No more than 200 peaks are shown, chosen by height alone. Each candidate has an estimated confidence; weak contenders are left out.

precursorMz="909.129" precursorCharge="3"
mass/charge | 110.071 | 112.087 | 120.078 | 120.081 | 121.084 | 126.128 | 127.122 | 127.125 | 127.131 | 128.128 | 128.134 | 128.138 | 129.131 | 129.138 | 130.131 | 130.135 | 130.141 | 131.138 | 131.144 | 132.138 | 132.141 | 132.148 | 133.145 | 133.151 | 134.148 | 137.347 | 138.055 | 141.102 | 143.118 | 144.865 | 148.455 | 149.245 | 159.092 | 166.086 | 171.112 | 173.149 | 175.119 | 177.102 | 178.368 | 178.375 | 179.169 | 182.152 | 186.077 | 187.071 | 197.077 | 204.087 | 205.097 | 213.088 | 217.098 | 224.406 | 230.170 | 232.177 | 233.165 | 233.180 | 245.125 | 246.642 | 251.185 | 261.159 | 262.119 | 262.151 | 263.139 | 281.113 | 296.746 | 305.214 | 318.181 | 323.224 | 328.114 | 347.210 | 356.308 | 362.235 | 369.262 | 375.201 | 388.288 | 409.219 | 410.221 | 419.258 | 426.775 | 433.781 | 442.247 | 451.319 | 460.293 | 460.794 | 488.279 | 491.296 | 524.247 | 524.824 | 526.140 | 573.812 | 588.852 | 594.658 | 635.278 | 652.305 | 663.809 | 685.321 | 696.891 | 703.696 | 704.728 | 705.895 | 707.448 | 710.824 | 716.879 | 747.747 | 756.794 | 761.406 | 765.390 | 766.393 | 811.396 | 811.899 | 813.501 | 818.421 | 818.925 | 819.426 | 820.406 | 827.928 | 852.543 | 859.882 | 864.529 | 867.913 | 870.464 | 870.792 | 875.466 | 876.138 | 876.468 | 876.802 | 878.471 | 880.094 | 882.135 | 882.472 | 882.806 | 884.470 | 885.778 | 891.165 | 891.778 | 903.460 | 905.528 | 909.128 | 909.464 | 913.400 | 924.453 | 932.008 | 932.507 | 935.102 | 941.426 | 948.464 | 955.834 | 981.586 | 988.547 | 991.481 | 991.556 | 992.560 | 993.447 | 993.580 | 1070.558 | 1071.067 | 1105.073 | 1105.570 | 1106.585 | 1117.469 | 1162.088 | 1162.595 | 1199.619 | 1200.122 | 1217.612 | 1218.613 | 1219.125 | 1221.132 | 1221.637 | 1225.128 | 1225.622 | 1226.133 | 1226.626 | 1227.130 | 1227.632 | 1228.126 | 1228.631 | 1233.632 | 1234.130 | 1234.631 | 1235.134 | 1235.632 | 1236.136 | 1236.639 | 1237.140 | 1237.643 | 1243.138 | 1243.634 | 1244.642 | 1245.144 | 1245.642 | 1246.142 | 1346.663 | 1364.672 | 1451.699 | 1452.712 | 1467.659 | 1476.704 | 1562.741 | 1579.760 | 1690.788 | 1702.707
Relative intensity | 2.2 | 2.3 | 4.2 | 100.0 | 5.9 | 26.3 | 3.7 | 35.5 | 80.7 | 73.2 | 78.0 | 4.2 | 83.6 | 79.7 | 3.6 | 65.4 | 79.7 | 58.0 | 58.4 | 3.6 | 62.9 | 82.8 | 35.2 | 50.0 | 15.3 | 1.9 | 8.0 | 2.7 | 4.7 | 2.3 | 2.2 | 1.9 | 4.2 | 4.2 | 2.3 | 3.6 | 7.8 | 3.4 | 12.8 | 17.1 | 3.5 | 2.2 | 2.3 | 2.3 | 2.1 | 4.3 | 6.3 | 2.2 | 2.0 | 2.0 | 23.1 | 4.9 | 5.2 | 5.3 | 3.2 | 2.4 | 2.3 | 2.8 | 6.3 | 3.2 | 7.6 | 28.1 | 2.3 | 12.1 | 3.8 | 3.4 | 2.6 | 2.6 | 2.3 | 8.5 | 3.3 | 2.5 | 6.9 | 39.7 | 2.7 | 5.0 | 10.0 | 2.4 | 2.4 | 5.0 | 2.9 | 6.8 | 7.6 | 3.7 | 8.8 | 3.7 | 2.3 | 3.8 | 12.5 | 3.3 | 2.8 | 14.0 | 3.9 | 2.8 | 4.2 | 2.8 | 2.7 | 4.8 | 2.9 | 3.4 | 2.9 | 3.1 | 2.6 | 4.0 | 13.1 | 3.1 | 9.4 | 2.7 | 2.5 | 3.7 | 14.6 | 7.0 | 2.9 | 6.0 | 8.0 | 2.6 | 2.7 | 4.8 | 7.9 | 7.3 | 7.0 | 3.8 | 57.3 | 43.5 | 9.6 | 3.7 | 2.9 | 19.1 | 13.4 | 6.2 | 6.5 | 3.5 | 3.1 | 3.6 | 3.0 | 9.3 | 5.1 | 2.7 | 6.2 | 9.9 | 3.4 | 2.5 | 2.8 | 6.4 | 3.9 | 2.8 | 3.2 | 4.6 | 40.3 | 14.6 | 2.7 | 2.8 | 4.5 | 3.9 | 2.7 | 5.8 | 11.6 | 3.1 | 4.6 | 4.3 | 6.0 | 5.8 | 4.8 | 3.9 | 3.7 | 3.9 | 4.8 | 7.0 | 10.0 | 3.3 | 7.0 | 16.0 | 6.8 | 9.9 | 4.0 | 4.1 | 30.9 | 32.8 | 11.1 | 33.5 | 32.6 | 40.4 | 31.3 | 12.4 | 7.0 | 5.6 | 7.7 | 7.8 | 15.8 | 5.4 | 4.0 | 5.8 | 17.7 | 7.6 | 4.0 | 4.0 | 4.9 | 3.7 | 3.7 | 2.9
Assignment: (+304.21)-GGS(+79.97)K(+304.21)QQSEEDLLLQDFSR
Certainty: high
Modifications: a TMTpro tag on the N-terminus, phosphorylation on S3 and a TMTpro tag on K4
Explained intensity: 69%
Species: Mus musculus
Observed mass: 2724.365 Da
Peaks accounted for: 175.119 is y1; 262.151 is y2; 409.219 is y3; 524.247 is y4; 652.305 is y5; 765.390 is y6; 878.471 is y7; 991.556 is y8; 1106.585 is y9; 1235.632 is y10; 1364.672 is y11; 1451.699 is y12; 1579.760 is y13; 1070.558 is y15^2+; 362.235 is b1; 419.258 is b2; 573.812 is b5^2+; 867.913 is b10^2+; 924.453 is b11^2+; 245.125 is y2-NH3; 635.278 is y5-NH3; 1217.612 is y10-H2O; 1346.663 is y11-H2O; 1562.741 is y13-NH3; 1690.788 is y14-NH3; 1105.073 is y16-H3PO4^2+; 488.279 is b3-H3PO4; 460.794 is b4-H3PO4^2+; 524.824 is b5-H3PO4^2+; 588.852 is b6-H3PO4^2+; 696.891 is b8-H3PO4^2+; 761.406 is b9-H3PO4^2+; 818.925 is b10-H3PO4^2+; 875.466 is b11-H3PO4^2+; 932.008 is b12-H3PO4^2+; 988.547 is b13-H3PO4^2+; 876.468 is parent-H3PO4^3+; 903.460 is parent-NH3^3+; 909.128 is parent^3+; 112.087 is R-NH3 immonium; 120.081 is F immonium; 305.214 is intact tag; 126.128 is reporter ion; 127.122 is reporter ion; 127.125 is reporter ion; 127.131 is reporter ion; 128.128 is reporter ion; 128.134 is reporter ion; 128.138 is reporter ion; 129.131 is reporter ion; 129.138 is reporter ion; 130.131 is reporter ion; 130.135 is reporter ion; 130.141 is reporter ion; 131.138 is reporter ion; 131.144 is reporter ion; 132.138 is reporter ion; 132.141 is reporter ion; 132.148 is reporter ion; 133.145 is reporter ion; 133.151 is reporter ion; 134.148 is reporter ion; 121.084 is F immonium M+1; 410.221 is y3 M+1; 766.393 is y6 M+1; 819.426 is b10-H3PO4^2+ M+1; 876.802 is parent-H3PO4^3+ M+1; 909.464 is parent^3+ M+1; 932.507 is b12-H3PO4^2+ M+1; 992.560 is y8 M+1; 1071.067 is y15^2+ M+1; 1105.570 is y16-H3PO4^2+ M+1; 1218.613 is y10-H2O M+1; 1236.639 is y10 M+1; 1237.643 is y10 M+2; 1452.712 is y12 M+1

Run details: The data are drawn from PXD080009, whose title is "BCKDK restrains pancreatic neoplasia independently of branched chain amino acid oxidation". Sample species: Mus musculus. Pancreas ground under liquid nitrogen, lysed with SDC, S-trap tryptic digestion, TMTpro 16-plex labelling, Fe-NTA phosphopeptide enrichment, nanoLC Orbitrap Fusion Lumos with FAIMS, DDA hrMS2. Experimental condition: material: pancreas tissue; extract: phosphopeptide enrichment (Fe-NTA). Proteolysis was carried out with trypsin. Run on Orbitrap Fusion Lumos, fragmented with HCD.